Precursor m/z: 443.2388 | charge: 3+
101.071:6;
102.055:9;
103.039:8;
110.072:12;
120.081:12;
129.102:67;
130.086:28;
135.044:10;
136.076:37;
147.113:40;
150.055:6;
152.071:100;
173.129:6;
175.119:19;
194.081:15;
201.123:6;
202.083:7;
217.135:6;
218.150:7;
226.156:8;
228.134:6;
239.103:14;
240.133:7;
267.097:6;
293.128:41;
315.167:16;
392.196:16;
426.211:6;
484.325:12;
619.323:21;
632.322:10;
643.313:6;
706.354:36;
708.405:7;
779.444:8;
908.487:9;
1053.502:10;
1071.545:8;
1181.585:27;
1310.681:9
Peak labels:
y1+ +K 147.113
y5+ 708.405
y6+ +A 779.444
y7+ +E 908.487
y8+ +Y 1071.545
b9+ 1181.585
y1-H2O+ 129.102
y1-NH3+ 130.086
b2-NH3+ 240.133
b2-H2O++ 120.081
imm(Q) 101.071
imm(E) 102.055
imm(Y) 136.076
Candidate: KQYEAYRLEK [99%]
Error: +1.0 ppm; Bonds covered: 5 of 9; Taxon: Saccharomyces cerevisiae; Measured neutral mass: 1326.695 Da; Stretches of unproven order: K1-Q2, Y6-E9

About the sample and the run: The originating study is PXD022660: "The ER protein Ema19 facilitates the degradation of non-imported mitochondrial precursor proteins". Species listed for the study: Chlamydomonas reinhardtii and Saccharomyces cerevisiae. Yeast grown in full glucose medium, glass-bead lysis, GFP-Trap pull-down, on-bead trypsin digest, C18 stage tips; 30 cm C18 column, 90 min gradient, Q Exactive HF, data-dependent top15 HCD. Experimental condition: material: cell lysate; medium: full medium with 2% glucose; extract: GFP-Trap co-immunoprecipitation, on-bead tryptic digest. Peptides were generated by digestion with trypsin. Spectra from Q Exactive HF. Fragment peaks have been charge-reduced to 1+ wherever their charge could be determined.